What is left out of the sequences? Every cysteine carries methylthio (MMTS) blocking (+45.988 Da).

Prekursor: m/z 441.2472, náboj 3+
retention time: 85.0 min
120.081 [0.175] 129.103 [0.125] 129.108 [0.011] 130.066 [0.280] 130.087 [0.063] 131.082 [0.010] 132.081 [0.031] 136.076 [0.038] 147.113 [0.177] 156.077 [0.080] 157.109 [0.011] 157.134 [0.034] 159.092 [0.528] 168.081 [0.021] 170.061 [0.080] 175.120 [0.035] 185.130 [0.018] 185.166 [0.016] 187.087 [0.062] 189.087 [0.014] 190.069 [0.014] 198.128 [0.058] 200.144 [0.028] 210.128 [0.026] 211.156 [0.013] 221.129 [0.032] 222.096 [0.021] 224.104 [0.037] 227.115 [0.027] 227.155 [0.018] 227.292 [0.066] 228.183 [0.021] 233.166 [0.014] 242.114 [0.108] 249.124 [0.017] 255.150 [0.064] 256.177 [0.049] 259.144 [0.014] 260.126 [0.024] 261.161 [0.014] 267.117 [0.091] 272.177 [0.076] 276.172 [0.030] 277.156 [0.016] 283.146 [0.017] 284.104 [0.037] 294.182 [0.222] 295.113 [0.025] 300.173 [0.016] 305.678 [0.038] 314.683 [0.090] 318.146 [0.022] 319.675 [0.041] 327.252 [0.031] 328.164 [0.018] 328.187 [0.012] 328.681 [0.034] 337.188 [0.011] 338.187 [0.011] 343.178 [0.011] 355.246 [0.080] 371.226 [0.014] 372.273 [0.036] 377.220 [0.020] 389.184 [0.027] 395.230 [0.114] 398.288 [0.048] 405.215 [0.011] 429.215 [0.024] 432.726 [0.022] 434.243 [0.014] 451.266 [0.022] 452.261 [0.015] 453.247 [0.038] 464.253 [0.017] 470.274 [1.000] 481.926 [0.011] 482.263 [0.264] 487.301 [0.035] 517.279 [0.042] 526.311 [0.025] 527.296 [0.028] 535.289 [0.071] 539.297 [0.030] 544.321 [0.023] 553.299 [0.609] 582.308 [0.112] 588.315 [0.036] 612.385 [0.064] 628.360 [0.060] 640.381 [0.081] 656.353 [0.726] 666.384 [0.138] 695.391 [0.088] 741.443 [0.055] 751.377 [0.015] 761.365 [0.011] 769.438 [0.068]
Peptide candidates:
  RVVDWLASTFK (confidence 0.99)
Modified residues: none; Calculated mass: 1320.7190 Da; Error: +0.6 ppm; Backbone bonds with an ion: 9 of 10; Observed mass: 1320.720 Da; Order not shown by the fragments: R1-V2
Ions assigned: b4 (470.274), b5 (656.353), y5 (553.299), Imm-W (159.092), y4 (482.263), y2 (294.182), y1 (147.113), b2-NH3(2+) (120.081), y6 (666.384), y1-H2O (129.103), y3 (395.230), AST-H2O internal (242.114), b3 (355.246), WL-CO internal (272.177), y5-H2O (535.289), b6 (769.438), y1-NH3 (130.087), a5 (628.360), a6 (741.443), b2 (256.177), b5-H2O(2+) (319.675), b4-NH3 (453.247), b10(2+) (588.315), LA-CO internal (157.134), b5(2+) (328.681), TF-CO internal (221.129), a3 (327.252), y2-H2O (276.172), AST internal (260.126), a2 (228.183), y3-H2O (377.220), LA internal (185.130), b8(2+) (464.253), TF internal (249.124), WL internal (300.173), y5(2+) (277.156), b4-H2O (452.261), ST internal (189.087)

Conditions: Species: Arabidopsis thaliana. Sample details: strain: Col-0; material: seedlings, 7-day-old; extract: streptavidin pull-down of biotinylated proteins, on-bead trypsin digest. Peptides were produced with trypsin as the protease. Run on Orbitrap Exploris 480, fragmented with HCD.